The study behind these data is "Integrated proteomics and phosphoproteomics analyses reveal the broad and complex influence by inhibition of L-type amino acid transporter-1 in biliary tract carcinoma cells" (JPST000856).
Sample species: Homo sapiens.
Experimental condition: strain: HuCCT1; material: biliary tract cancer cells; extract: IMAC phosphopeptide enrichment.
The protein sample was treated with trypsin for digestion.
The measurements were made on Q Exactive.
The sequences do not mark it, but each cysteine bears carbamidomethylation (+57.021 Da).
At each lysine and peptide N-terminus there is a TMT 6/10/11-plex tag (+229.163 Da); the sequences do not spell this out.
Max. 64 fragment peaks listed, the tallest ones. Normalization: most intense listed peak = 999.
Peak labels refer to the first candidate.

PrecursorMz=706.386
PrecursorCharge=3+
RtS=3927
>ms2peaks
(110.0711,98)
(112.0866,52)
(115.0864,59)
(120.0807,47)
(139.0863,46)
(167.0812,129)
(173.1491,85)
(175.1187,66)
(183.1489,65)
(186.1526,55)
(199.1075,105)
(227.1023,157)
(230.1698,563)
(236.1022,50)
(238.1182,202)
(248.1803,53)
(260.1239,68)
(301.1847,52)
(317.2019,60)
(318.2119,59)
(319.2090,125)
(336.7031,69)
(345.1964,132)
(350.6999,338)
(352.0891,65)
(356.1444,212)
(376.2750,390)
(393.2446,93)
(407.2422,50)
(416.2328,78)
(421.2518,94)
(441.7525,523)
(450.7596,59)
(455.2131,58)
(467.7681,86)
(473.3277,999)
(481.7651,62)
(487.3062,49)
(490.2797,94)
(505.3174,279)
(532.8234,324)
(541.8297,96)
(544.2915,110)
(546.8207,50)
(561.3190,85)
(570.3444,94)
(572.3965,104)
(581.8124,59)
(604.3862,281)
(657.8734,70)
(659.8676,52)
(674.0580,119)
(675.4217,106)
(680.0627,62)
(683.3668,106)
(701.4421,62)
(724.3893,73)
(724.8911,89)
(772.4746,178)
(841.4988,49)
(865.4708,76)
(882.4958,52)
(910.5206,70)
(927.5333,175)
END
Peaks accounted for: 376.2750 -> y1 +K; 473.3277 -> y2 +P; 572.3965 -> y3 +V; 701.4421 -> y4 +E; 927.5333 -> y6 +PE; 345.1964 -> b1 +D; 416.2328 -> b2 +A; 544.2915 -> b3 +Q; 350.6999 -> b4++ +R; 407.2422 -> b5++ +L; 683.3668 -> b4-NH3; 882.4958 -> b6-H3PO4; 441.7525 -> b6-H3PO4++; 490.2797 -> b7-H3PO4++; 546.8207 -> b8-H3PO4++; 659.8676 -> b10-H3PO4++; 724.3893 -> b11-H3PO4++; 317.2019 -> a1; 199.1075 -> int. PE-CO; 227.1023 -> int. PE; 356.1444 -> int. PEE; 455.2131 -> int. PEEV; 112.0866 -> Imm-R-NH3; 230.1698 -> cleaved tag; 724.8911 -> b11-H3PO4++ isotope
Sequence: DAQRLS[Phospho]PIPEEVPK (confident, 99%)
Molecular formula: C85[13C]8H156N21[15N]2O30P; Calculated monoisotopic mass: 2116.1335 Da; Bonds covered: 10 of 13; Protein match: Remodeling and spacing factor 1 (RSF1, Q96T23)